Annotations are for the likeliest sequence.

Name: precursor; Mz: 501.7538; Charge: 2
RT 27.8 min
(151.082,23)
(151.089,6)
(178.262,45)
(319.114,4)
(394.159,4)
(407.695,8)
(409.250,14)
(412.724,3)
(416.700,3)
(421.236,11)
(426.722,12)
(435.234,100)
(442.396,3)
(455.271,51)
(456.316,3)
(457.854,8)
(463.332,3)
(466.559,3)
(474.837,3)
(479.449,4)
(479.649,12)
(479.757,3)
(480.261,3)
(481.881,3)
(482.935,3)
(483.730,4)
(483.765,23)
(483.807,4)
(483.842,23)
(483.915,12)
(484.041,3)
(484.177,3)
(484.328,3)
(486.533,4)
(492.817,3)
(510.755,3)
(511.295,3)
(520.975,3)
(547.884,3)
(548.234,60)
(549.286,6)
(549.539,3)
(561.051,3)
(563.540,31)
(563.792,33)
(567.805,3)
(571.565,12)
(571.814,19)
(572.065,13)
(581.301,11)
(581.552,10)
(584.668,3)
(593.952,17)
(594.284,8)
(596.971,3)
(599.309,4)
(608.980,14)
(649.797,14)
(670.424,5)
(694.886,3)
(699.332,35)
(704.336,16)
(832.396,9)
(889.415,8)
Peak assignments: y_3+ +PYD 394.159, y_5+ +PG 548.234, y_6+ +R 704.336, y_7+ +Q 832.396, y_7++ 416.700, y_8+ +G 889.415, b_4+ 455.271, b_8++ 435.234, y_7-H2O++ 407.695, b_8-NH3++ 426.722
Proposed sequence: LGQRPGPYD, probability 0.99
PTMs: none; Chemical formula: C44H67N13O14; Theoretical neutral mass: 1001.4930 Da; Mass error: +0.0 ppm; Bond coverage: 6 of 8; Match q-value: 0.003; Protein match: Heterogeneous nuclear ribonucleoprotein H3 (HNRNPH3, P31942); Organism: Homo sapiens; Measured neutral mass: 1001.493 Da; Order not fixed by the main ion series: P5-G6, P7-Y8

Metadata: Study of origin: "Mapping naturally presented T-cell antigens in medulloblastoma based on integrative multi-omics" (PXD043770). This sample is of Homo sapiens origin. The workflow contained no protease digestion step. MS instrument: Orbitrap Fusion Lumos | fragmentation: CID.